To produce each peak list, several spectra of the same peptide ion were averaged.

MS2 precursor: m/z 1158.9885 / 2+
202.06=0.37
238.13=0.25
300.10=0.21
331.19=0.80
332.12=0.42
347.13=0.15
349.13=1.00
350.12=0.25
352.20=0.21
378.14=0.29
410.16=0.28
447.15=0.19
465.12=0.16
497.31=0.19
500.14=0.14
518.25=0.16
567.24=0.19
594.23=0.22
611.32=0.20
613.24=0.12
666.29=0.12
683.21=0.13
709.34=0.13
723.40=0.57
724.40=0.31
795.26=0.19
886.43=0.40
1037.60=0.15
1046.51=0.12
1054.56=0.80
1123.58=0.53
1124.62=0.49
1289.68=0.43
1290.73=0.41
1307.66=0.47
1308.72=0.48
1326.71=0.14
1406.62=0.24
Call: NSFFDDSVPSS(+79.97)PAYTSGFSPK
Match confidence: 0.70
Next best: NSFFDDSVPS(+79.97)SPAYTSGFSPK - 0.15; NSFFDDS(+79.97)VPSSPAYTSGFSPK - 0.10
Positional isomers that this scan does not fully resolve.
Fragment matches for the first candidate: 202.06 b2, 331.19 y3, 349.13 b3, 350.12 b3 M+1, 518.25 y5-NH3, 594.23 b5-NH3, 611.32 b5 or y11++, 709.34 b6-NH3, 723.40 y7, 724.40 y7 M+1, 795.26 b7-H2O, 886.43 y8, 1037.60 y10-NH3, 1054.56 y10, 1123.58 y11-H3PO4, 1307.66 y13-H3PO4, 1308.72 y12, 1406.62 y14-H3PO4

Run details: The biological material was derived from Zea mays. Note that fragmentation was by HCD. MS2 resolution: low (0.5 m/z tolerance).